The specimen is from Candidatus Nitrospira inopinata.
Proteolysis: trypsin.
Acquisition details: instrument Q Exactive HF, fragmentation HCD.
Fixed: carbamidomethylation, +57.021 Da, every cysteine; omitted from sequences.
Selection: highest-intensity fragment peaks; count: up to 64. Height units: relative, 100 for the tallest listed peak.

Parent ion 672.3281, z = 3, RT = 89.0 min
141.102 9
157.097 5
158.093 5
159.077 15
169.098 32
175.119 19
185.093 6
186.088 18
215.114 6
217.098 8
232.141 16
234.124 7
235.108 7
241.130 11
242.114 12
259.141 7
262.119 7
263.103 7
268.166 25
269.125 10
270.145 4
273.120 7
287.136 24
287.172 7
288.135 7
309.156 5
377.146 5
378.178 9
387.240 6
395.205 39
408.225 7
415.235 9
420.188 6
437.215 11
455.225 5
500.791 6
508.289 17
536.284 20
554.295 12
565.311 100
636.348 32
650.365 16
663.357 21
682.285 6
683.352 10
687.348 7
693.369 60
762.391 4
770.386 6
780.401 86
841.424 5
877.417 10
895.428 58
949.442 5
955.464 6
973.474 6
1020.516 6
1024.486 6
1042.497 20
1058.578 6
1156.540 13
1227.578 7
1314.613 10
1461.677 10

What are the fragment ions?
y1 +R (175.12) | y2 +G (232.14) | y3 +Y (395.21) | y4 +L (508.29) | y5 +G (565.31) | y6 +A (636.35) | y7 +G (693.37) | y8 +S (780.40) | y9 +D (895.43) | y10 +F (1042.50) | y11 +N (1156.54) | y12 +A (1227.58) | y13 +S (1314.61) | y14 +F (1461.68) | b3 +GAG (186.09) | b4 +T (287.14) | b6 +PA (455.23) | b7 +V (554.30) | b11 (973.47) | y2-NH3 (215.11) | y3-NH3 (378.18) | y8-H2O (762.39) | y9-H2O (877.42) | y10-H2O (1024.49) | b4-H2O (269.13) | b6-H2O (437.22) | b7-H2O (536.28) | b8-H2O (683.35) | b9-H2O (770.39) | b10-H2O (841.42) | b11-H2O (955.46) | a3 (158.09) | a4 (259.14) | internal-PA-CO (141.10) | internal-GT (159.08) | internal-PA (169.10) | internal-FS-H2O (217.10) | internal-NF-CO (234.12) | internal-FS (235.11) | internal-NF (262.12) | internal-FD (263.10) | internal-PAV (268.17) | internal-TPA (270.15) | internal-SAN (273.12) | internal-NFD (377.15) | internal-PAVF (415.24) | internal-FSAN (420.19)

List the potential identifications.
{"GAGTPAVFSANFDSGAGLYGR": "99%"}

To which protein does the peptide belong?
Short chain amide porin (NITINOP_2921, A0A0S4KUZ2), residues 176 to 196.

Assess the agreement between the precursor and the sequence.
Calculated m/z: 672.3254; error: +4.0 ppm.